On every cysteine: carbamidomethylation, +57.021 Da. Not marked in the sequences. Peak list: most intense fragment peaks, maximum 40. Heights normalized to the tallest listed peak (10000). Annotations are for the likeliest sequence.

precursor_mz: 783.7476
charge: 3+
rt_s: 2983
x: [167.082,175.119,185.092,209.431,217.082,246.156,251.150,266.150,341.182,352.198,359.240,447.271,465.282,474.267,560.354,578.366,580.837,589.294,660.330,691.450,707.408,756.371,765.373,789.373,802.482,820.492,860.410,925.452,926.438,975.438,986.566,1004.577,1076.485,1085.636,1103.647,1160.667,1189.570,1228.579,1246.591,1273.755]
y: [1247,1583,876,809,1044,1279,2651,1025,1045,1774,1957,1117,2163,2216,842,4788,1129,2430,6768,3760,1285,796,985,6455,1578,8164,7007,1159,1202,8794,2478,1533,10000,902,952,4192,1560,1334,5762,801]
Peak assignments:
  175.119 y1 +R
  246.156 y2 +A
  359.240 y3 +I
  474.267 y4 +D
  589.294 y5 +D
  660.330 y6 +A
  789.373 y7 +E
  860.410 y8 +A
  975.438 y9 +D
  1076.485 y10 +T
  1189.570 y11 +L
  1246.591 y12 +G
  765.373 y15(2+) +PSV
  251.150 b2 +IH
  352.198 b3 +T
  465.282 b4 +L
  578.366 b5 +I
  691.450 b6 +I
  820.492 b7 +E
  1004.577 b9 +PS
  1103.647 b10 +V
  1160.667 b11 +G
  580.837 b11(2+)
  1273.755 b12 +L
  1228.579 y12-H2O
  756.371 y15-H2O(2+)
  447.271 b4-H2O
  560.354 b5-H2O
  802.482 b7-H2O
  986.566 b9-H2O
  1085.636 b10-H2O
  167.082 internal PS-H2O
  185.092 internal PS
  217.082 internal TD
  341.182 internal PSVG
Shortlist:
- IHTLIIEPSVGLTDAEADDIAR (confident, 98%)
Calculated mass: 2348.2224 Da; Error: -0.6 ppm; Bonds covered: 19 of 21; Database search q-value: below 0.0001; Protein's organism: Cupriavidus necator; Observed mass: 2348.221 Da; Residues the ladder does not order: I1-H2, P8-S9

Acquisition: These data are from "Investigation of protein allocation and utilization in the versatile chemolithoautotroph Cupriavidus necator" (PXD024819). Material from Cupriavidus necator H16 was analysed. Conditions of this sample: strain: H16 (DSM 428); genome: GCA_000009285.2; material: whole cells; setting: chemostat steady state; medium: minimal medium, ammonium limitation (fructose carbon source); dilution rate: 0.20 per hour. The proteins underwent trypsin digestion. Instrument: Q Exactive HF (fragmentation by HCD).